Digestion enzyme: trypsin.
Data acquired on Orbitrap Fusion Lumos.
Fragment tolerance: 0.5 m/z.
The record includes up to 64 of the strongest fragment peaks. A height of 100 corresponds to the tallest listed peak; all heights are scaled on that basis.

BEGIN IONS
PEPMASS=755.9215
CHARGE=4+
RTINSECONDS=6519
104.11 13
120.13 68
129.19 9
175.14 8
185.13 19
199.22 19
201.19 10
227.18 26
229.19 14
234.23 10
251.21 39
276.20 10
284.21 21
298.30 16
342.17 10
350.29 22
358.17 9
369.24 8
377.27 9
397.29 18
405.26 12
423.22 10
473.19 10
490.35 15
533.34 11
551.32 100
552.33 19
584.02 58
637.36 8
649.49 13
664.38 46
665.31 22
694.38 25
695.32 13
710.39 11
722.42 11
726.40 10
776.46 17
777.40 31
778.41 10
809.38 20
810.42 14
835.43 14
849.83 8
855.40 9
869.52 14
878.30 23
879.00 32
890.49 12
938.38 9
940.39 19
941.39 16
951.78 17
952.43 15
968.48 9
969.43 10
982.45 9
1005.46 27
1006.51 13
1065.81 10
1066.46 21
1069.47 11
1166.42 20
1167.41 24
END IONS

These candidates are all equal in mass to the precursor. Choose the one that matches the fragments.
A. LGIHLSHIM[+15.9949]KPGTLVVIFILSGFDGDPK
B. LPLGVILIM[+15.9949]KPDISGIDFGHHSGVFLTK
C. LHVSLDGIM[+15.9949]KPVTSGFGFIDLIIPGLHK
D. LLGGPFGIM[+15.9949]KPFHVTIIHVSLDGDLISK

Candidate C: LHVSLDGIM[+15.9949]KPVTSGFGFIDLIIPGLHK. The matched b and y ions number 5 for A, 5 for B, 24 for C and 6 for D.

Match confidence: 0.99
Fragment annotation:
y2: 284.21
y3: 397.29
y3++: 199.22
y5: 551.32
y6: 664.38
y7: 777.40
y8: 890.49
y9: 1005.46
b2: 251.21
b3: 350.29
b7: 722.42
b8: 835.43
b9: 982.45
b15++: 776.46
a6: 637.36
a7: 694.38
immonium F: 120.13
y5 iso1: 552.33
y7 iso1: 778.41
y9 iso1: 1006.51